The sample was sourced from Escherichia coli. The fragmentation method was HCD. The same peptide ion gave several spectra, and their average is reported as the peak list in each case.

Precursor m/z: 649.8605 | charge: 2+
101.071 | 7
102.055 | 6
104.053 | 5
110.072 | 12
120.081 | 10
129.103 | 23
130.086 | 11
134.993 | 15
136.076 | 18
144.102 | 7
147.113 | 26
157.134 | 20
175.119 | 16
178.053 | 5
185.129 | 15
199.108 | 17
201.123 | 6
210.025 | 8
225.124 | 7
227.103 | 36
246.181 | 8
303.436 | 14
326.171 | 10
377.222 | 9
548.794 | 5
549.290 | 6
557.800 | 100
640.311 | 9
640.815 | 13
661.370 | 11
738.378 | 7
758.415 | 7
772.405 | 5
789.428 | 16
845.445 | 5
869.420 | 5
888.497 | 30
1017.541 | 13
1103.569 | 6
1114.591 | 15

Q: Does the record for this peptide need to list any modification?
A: None.

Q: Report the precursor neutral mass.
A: By the relation M = (m/z − 1.00728) × 2, M is 1297.706 Da.

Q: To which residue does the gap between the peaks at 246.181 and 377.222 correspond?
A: The residue matching the gap of 131.041 is methionine (M), residue mass 131.040.

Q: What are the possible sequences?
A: {"LAPEVQNAVMVK": "99%"}

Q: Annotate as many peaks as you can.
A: 147.113 is y1; 246.181 is y2; 377.222 is y3; 661.370 is y6; 789.428 is y7; 888.497 is y8; 1017.541 is y9; 1114.591 is y10; 557.800 is y10²⁺; 185.129 is b2; 129.103 is y1-H2O; 130.086 is y1-NH3; 772.405 is y7-NH3; 548.794 is y10-H2O²⁺; 549.290 is y10-NH3²⁺; 157.134 is a2; 199.108 is internal PE-CO; 227.103 is internal PE; 326.171 is internal PEV; 101.071 is immonium Q; 102.055 is immonium E; 104.053 is immonium M

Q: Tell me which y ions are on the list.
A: y1, y2, y3, y6, y7, y8, y9 and y10.

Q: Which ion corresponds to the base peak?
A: What appears at m/z 557.800 is y10²⁺, namely the last 10 residues (PEVQNAVMVK), charge 2+.

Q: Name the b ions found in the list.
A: b2.

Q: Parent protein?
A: Putative uncharacterized protein YdfE (ydfE, Q47138), residues 109 to 120.